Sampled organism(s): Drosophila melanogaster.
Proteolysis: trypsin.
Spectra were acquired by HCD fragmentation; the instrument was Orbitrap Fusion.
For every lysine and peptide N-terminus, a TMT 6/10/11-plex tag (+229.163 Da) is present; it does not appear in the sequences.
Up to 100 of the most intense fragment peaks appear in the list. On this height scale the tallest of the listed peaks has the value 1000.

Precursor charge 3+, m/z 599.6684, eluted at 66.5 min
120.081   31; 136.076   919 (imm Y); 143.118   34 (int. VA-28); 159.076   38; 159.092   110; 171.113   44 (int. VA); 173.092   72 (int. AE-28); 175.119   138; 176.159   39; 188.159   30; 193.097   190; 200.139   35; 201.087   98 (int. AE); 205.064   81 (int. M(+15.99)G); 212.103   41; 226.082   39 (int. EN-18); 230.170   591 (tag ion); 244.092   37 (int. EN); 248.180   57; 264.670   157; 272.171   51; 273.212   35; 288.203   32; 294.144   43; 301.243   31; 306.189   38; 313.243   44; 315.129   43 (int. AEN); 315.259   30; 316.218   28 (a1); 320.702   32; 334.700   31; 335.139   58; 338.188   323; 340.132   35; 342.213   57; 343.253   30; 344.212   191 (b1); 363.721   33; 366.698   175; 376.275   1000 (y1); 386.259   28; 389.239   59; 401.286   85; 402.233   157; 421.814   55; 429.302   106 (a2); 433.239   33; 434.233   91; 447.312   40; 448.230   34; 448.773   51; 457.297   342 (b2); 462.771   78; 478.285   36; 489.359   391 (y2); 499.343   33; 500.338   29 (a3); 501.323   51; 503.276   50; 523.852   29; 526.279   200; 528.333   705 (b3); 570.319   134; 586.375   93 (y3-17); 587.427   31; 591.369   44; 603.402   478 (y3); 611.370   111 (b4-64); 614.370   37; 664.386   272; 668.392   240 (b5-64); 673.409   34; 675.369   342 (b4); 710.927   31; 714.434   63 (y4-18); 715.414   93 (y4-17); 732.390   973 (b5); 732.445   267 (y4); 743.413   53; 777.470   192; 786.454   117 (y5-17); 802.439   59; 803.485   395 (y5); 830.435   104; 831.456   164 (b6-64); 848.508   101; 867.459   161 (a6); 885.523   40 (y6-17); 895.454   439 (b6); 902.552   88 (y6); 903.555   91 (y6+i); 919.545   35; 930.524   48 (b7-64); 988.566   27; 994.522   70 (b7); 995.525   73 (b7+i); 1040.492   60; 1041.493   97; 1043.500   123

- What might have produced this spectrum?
  NIAM(+15.99)GYVAENLK, almost certain